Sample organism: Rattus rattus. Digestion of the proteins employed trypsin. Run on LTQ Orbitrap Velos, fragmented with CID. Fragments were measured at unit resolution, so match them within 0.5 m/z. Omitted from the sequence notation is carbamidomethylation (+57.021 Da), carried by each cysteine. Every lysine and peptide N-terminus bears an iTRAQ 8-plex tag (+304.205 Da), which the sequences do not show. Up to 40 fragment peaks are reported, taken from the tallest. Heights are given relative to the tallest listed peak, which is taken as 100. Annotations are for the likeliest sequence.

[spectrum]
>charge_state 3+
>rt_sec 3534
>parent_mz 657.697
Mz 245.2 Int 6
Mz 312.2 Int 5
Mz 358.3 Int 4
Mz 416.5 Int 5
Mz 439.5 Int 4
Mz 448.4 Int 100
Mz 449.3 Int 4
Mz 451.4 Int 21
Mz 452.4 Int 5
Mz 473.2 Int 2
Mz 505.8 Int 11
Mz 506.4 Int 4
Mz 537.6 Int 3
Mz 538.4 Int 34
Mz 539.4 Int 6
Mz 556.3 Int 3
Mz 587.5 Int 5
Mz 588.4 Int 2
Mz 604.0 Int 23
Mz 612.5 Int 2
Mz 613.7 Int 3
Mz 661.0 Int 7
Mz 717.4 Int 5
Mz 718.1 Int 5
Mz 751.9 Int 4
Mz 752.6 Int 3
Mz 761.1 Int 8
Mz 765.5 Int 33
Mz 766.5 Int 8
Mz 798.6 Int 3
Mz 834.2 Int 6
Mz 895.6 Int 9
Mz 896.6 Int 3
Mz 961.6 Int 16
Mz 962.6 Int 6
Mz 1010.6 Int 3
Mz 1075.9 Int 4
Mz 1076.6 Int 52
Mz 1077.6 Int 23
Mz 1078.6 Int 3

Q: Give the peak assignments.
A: 448.4 is y_5^2; 451.4 is y_1; 452.4 is b_1; 505.8 is y_6^2; 538.4 is y_2; 539.4 is y_2 isotope; 587.5 is b_8^2; 604.0 is y_8^2; 717.4 is b_10^2; 761.1 is b_11^2; 765.5 is b_4; 766.5 is b_4 isotope; 798.6 is y_4; 895.6 is y_5; 896.6 is y_5 isotope; 961.6 is b_6; 962.6 is b_6 isotope; 1010.6 is y_6; 1076.6 is b_7; 1077.6 is b_7 isotope

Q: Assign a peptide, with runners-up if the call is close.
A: M(ox)AELPVDPM(ox)LSK
Confidence: confident
Other possibilities: -